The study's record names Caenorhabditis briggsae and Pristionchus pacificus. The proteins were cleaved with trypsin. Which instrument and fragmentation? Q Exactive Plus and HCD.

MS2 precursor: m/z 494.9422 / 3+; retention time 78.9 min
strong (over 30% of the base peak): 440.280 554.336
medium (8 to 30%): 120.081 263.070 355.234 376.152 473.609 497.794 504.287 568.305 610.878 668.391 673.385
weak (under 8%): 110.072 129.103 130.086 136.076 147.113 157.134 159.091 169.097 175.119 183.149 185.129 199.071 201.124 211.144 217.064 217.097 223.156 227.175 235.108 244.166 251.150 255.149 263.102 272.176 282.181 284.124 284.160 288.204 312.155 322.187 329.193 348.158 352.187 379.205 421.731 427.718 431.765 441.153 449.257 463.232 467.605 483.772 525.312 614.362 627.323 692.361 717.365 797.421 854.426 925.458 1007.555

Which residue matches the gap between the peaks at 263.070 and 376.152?
With a residue mass of 113.084, leucine or isoleucine (L/I) matches the gap of 113.082.

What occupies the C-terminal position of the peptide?
R = arginine.

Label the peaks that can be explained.
175.119	y1
329.193	y3
440.280	y8++
497.794	y9++
554.336	y10++
610.878	y11++
668.391	y12++
263.070	b2
376.152	b3
431.765	y8-NH3++
199.071	b2-CH4SO
312.155	b3-CH4SO
348.158	a3
473.609	p-CH4SO+++
157.134	int AL-CO
169.097	int PA
185.129	int AL
227.175	int IL
282.181	int PAL
284.124	int DPA

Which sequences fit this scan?
M(ox)DILDPALLRPGR (99%)

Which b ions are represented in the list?
b2 and b3.

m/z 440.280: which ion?
At m/z 440.280 the ion is y8++, which denotes the last 8 residues (PALLRPGR), charge 2+.

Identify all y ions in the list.
y1, y3, y8, y9, y10, y11 and y12.